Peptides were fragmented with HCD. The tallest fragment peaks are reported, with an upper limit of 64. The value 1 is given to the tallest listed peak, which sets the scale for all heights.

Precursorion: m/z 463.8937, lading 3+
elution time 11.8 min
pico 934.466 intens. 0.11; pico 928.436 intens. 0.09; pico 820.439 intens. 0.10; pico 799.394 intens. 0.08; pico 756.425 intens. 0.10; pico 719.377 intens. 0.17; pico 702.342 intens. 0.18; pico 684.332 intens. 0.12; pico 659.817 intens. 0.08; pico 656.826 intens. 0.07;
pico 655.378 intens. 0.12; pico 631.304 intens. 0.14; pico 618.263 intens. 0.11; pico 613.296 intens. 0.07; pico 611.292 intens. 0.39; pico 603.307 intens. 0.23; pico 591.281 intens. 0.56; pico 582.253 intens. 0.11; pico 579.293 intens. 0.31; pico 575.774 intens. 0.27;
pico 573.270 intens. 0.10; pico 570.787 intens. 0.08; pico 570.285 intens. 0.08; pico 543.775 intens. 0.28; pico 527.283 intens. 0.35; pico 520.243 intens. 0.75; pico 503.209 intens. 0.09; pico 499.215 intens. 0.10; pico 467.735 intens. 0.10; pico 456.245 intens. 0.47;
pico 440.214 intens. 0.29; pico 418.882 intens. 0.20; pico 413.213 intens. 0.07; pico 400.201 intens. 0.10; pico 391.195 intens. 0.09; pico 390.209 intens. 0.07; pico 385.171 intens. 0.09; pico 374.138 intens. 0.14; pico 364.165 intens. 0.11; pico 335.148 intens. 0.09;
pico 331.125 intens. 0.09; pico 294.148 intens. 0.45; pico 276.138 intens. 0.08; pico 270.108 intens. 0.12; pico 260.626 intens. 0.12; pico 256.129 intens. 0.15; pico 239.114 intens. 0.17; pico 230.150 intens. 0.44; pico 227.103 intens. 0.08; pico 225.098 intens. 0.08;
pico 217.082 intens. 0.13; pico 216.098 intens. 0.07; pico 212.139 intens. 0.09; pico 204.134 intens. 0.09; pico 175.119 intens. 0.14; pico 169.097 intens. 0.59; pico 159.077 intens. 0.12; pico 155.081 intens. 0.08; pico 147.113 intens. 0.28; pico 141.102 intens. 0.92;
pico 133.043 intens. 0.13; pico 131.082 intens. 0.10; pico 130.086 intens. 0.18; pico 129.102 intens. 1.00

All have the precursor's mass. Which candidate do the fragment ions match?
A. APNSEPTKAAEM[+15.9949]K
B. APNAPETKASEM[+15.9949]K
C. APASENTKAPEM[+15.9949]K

It's C: APASENTKAPEM[+15.9949]K.

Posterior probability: 99%
Assigned peaks:
m/z 129.102: y1-H2O
m/z 130.086: y1-NH3
m/z 131.082: internal AS-CO
m/z 141.102: a2
m/z 147.113: y1
m/z 159.077: internal AS
m/z 169.097: b2
m/z 212.139: a3
m/z 216.098: internal NT
m/z 217.082: internal SE
m/z 227.103: internal PE
m/z 230.150: y2-CH4SO
m/z 256.129: internal PAS
m/z 260.626: y4²⁺
m/z 276.138: y2-H2O
m/z 294.148: y2
m/z 331.125: internal SEN
m/z 374.138: internal PEM[+15.9949]
m/z 385.171: internal PASE
m/z 391.195: b8-H2O²⁺
m/z 400.201: b8²⁺
m/z 440.214: y12³⁺
m/z 456.245: y4-CH4SO
m/z 467.735: y8²⁺
m/z 499.215: internal PASEN
m/z 520.243: y4
m/z 527.283: y5-CH4SO
m/z 543.775: y10-CH4SO²⁺
m/z 573.270: y5-H2O
m/z 575.774: y10²⁺
m/z 579.293: y11-CH4SO²⁺
m/z 591.281: y5
m/z 611.292: y11²⁺
m/z 655.378: y6-CH4SO
m/z 659.817: y12²⁺
m/z 702.342: y6-NH3
m/z 719.377: y6
m/z 756.425: y7-CH4SO
m/z 799.394: b8
m/z 934.466: y8